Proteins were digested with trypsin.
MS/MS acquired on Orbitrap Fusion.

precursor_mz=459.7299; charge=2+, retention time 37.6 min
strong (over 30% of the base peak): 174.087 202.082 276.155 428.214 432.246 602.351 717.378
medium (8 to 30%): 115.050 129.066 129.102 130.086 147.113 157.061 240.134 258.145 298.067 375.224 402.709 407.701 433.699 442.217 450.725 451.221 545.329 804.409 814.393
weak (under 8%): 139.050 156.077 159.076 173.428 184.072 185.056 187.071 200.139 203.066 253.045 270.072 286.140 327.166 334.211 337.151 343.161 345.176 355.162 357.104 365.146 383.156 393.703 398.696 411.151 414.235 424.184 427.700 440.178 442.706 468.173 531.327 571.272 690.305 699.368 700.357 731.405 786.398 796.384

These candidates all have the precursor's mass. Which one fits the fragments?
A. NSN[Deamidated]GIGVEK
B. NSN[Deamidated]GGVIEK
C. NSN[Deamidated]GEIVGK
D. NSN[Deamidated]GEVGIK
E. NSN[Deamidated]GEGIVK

A fits best. For the b and y ions, the match counts are 10 for A, 8 for B, 7 for C, 7 for D and 7 for E.

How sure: firm
Assignments:
m/z 129.102: y1-H2O
m/z 130.086: y1-NH3
m/z 147.113: y1
m/z 174.087: a2
m/z 184.072: b2-H2O
m/z 185.056: b2-NH3
m/z 202.082: b2
m/z 203.066: internal SN[Deamidated]
m/z 258.145: y2-H2O
m/z 276.155: y2
m/z 286.140: internal N[Deamidated]GI
m/z 343.161: internal N[Deamidated]GIG
m/z 357.104: b4-NH3
m/z 375.224: y3
m/z 393.703: y8-H2O++
m/z 402.709: y8++
m/z 414.235: y4-H2O
m/z 432.246: y4
m/z 450.725: precursor-H2O++
m/z 451.221: precursor-NH3++
m/z 545.329: y5
m/z 602.351: y6
m/z 699.368: y7-H2O
m/z 700.357: y7-NH3
m/z 717.378: y7
m/z 786.398: y8-H2O
m/z 804.409: y8